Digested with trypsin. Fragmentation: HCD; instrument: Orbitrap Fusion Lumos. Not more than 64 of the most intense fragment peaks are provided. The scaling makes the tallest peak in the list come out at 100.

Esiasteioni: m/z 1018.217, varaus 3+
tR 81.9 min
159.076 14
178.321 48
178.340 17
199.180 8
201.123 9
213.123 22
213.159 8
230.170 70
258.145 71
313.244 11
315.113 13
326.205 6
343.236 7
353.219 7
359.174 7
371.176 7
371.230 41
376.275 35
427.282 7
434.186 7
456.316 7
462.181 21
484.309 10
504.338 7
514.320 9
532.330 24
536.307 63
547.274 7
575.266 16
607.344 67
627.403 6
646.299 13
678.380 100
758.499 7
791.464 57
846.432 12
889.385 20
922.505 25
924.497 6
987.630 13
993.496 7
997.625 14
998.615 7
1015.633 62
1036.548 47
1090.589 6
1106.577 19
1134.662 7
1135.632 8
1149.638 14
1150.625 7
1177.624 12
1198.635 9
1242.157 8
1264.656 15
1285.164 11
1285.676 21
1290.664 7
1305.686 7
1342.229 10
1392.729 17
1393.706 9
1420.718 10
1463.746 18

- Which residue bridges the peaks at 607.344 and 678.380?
  The interval measures 71.036 and matches alanine (A), residue mass 71.037.

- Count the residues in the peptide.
  A total of 25 residues.

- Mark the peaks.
  376.275 (y1); 536.307 (y2); 607.344 (y3); 678.380 (y4); 791.464 (y5); 922.505 (y6); 1036.548 (y7); 1149.638 (y8); 1264.656 (y9); 1392.729 (y11); 1463.746 (y12); 1285.164 (y20^2); 159.076 (b2); 258.145 (b3); 371.230 (b4); 484.309 (b5); 1015.633 (b8); 353.219 (b4-H2O); 997.625 (b8-H2O); 998.615 (b8-NH3); 343.236 (a4); 456.316 (a5); 201.123 (internal IS); 213.159 (internal VL); 315.113 (internal PGC[Carbamidomethyl]); 359.174 (internal INM); 462.181 (internal PGC[Carbamidomethyl]F); 514.320 (internal SSK[TMT6plex]-H2O); 532.330 (internal SSK[TMT6plex]); 575.266 (internal PGC[Carbamidomethyl]FI); 646.299 (internal PGC[Carbamidomethyl]FIA); 230.170 (whole tag); 1285.676 (y20^2 isotope)

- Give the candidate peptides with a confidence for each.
  SAVLISSK[TMT6plex]PGC[Carbamidomethyl]FIAGADINMLAAC[Carbamidomethyl]K[TMT6plex]
Match probability: 99%

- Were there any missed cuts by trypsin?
  No missed cleavages.

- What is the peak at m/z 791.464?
  The annotation at m/z 791.464 is y5, which stands for the last 5 residues (LAACK), charge 1+.

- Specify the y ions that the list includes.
  y1, y2, y3, y4, y5, y6, y7, y8, y9, y11, y12 and y20.

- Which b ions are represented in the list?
  b2, b3, b4, b5 and b8.